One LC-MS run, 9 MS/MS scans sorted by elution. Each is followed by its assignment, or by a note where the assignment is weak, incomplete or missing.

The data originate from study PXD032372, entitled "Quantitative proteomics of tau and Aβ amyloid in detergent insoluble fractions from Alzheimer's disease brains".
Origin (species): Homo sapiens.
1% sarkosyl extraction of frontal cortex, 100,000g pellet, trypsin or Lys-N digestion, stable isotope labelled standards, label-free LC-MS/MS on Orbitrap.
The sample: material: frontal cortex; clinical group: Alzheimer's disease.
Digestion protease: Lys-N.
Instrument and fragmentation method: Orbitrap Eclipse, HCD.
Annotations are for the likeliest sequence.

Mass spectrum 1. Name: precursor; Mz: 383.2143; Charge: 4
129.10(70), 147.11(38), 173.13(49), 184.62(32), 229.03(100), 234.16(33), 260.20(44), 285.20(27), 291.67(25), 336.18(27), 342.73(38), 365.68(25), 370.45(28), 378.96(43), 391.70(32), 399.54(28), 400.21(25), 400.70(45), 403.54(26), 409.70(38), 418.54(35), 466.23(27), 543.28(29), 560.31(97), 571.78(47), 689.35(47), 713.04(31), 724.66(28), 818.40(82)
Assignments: 285.20 [b2]; 291.67 [b5-NH3 2+]; 336.18 [y6-H2O 2+]; 378.96 [precursor-NH3 4+]; 400.70 [y7-H2O 2+]; 409.70 [y7 2+]; 466.23 [y8 2+]; 543.28 [y5-NH3]; 560.31 [y5]; 689.35 [y6]; 818.40 [y7]
Putative peptide: KRQVSIEEGERKA
Reliability: 90%
Cleavages seen: 5 of 12

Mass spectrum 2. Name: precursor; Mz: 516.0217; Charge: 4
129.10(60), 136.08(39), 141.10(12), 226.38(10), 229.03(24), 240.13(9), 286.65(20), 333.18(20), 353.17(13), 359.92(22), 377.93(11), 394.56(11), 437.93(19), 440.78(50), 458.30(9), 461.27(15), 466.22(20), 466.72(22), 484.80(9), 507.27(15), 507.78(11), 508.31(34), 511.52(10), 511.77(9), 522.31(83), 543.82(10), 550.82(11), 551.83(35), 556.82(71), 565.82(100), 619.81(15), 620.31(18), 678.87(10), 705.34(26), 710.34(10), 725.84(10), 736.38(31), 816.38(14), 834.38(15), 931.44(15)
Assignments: 136.08 [Imm-Y]; 286.65 [y5-H2O 2+]; 333.18 [y3]; 353.17 [y6 2+]; 440.78 [b8 2+]; 461.27 [y4]; 466.22 [y8 2+]; 466.72 [y8 2+ isotope]; 511.52 [precursor-H2O 4+]; 511.77 [precursor-NH3 4+]; 522.31 [b9 2+]; 556.82 [b10-H2O 2+]; 565.82 [b10 2+]; 678.87 [b12 2+]; 705.34 [y6]; 736.38 [b13 2+]; 834.38 [y7]; 931.44 [y8]
Putative peptide: KRPRAVTAYSPEDEKKGE
Reliability: 90%
Cleavages seen: 8 of 17
Taxon: Homo sapiens

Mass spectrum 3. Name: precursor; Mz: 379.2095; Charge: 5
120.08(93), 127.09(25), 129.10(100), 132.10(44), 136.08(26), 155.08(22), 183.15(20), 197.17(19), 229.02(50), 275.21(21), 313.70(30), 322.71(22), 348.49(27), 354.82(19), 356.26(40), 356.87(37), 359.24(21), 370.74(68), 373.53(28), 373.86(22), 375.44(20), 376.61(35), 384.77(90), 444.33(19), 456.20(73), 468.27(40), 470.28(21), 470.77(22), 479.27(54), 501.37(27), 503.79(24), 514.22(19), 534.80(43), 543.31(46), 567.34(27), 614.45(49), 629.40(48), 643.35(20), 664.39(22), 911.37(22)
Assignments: 129.10 [y1-H2O]; 275.21 [y2]; 356.26 [y6 2+]; 384.77 [y7 2+]; 456.20 [b8 2+]; 501.37 [y4]; 614.45 [y5]; 911.37 [b8]
Putative peptide: KHNEETGDNVGPLIIKK
Reliability: 90%
Cleavages seen: 6 of 16
Taxon: Homo sapiens

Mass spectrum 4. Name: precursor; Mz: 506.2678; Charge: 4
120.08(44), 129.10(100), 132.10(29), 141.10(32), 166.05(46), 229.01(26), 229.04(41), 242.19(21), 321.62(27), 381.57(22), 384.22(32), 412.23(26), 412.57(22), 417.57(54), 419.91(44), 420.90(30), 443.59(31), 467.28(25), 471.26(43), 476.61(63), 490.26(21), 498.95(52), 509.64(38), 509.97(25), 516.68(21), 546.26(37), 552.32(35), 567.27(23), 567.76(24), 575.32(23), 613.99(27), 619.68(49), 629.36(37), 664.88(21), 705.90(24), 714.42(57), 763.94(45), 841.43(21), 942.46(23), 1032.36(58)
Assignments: 120.08 [Imm-F]; 166.05 [y1]; 381.57 [b9 3+]; 419.91 [b10 3+]; 443.59 [b11 3+]; 476.61 [b12 3+]; 509.64 [b13 3+]; 552.32 [b14 3+]; 619.68 [b16 3+]; 629.36 [b10 2+]; 664.88 [b11 2+]; 705.90 [b12-NH3 2+]; 714.42 [b12 2+]; 763.94 [b13 2+]
Putative peptide: KRLIGRRFDDAVVQSDM[+15.9949]
Reliability: 90%
Cleavages seen: 7 of 16
Taxon: Homo sapiens

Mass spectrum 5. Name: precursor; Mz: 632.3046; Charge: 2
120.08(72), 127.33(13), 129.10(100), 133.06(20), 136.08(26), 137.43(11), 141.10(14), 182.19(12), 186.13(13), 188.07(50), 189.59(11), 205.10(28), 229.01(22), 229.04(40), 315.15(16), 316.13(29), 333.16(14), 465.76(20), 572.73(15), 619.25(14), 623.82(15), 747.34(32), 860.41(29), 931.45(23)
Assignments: 205.10 [y1]; 315.15 [y2-H2O]; 316.13 [y2-NH3]; 333.16 [y2]; 747.34 [b6]; 860.41 [b7]; 931.45 [b8]
Putative peptide: KISEEC[+57.0215]IAQW
Reliability: 90%
Cleavages seen: 4 of 9
Taxon: Homo sapiens

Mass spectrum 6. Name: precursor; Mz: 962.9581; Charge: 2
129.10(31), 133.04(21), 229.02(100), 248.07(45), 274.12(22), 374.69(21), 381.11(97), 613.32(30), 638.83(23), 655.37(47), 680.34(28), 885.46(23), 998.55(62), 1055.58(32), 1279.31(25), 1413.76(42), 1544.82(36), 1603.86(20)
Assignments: 133.04 [Imm-C(cam)]; 248.07 [internal-C[+57.0215]S]; 274.12 [internal-IC[+57.0215]]; 381.11 [y3]; 613.32 [b12-H2O 2+]; 655.37 [b6]; 885.46 [b8]; 998.55 [b9]; 1055.58 [b10]; 1544.82 [b15]
Putative peptide: KNLEAVETLGSTSTIC[+57.0215]SD
Reliability: 90%
Cleavages seen: 5 of 17

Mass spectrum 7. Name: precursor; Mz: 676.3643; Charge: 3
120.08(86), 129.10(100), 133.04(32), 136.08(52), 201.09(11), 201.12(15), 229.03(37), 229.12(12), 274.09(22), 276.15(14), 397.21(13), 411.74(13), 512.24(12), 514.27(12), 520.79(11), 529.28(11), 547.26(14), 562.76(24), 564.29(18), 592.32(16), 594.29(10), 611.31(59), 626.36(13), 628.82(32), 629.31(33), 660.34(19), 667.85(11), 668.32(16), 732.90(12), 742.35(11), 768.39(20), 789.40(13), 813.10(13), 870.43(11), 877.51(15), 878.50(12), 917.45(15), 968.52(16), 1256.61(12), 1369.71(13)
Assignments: 276.15 [y2]; 411.74 [b7-H2O 2+]; 547.26 [y5]; 594.29 [y11 2+]; 626.36 [b5]; 660.34 [y6]; 789.40 [y7]; 917.45 [y8]
Putative peptide: KLQQQLTQAAQELAAEKE
Reliability: 90%
Cleavages seen: 7 of 17
Taxon: Homo sapiens

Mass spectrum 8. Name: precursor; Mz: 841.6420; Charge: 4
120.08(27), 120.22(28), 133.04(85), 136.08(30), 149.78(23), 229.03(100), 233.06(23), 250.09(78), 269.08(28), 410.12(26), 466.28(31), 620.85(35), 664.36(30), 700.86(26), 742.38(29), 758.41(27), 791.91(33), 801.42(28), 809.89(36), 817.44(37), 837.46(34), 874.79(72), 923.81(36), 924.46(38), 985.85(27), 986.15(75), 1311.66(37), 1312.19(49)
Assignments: 120.08 [Imm-F]; 133.04 [Imm-C(cam)]; 136.08 [Imm-Y]; 250.09 [y2]; 410.12 [y3]; 466.28 [b4]; 620.85 [b11 2+]; 700.86 [b12 2+]; 742.38 [b13-H2O 2+]
Putative peptide: KSLHTLFGDKLC[+57.0215]TVATLRETYGEM[+15.9949]ADC[+57.0215]C[+57.0215]A
Reliability: 60%
Other contenders: something unlisted, 40%

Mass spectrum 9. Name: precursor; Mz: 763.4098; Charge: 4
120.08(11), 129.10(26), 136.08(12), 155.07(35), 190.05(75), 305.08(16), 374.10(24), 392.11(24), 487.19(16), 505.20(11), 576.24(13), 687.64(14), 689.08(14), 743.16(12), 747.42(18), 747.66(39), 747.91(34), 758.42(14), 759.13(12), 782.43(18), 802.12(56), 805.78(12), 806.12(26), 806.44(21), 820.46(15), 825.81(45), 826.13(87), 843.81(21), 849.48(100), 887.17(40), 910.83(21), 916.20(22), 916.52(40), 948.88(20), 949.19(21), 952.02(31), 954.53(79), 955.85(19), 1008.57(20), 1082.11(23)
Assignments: 190.05 [b1]; 305.08 [b2]; 374.10 [b3-H2O]; 392.11 [b3]; 487.19 [b4-H2O]; 505.20 [b4]; 576.24 [b5]; 802.12 [y20 3+]; 825.81 [y21 3+]; 849.48 [y22 3+]; 887.17 [y23 3+]; 916.20 [y24 3+]; 954.53 [y25 3+]
Putative peptide: [+42.0106]-M[+15.9949]DSLAAPQDRLVEQLLSPRTQAQRRL
Reliability: 60%
Other contenders: something unlisted, 40%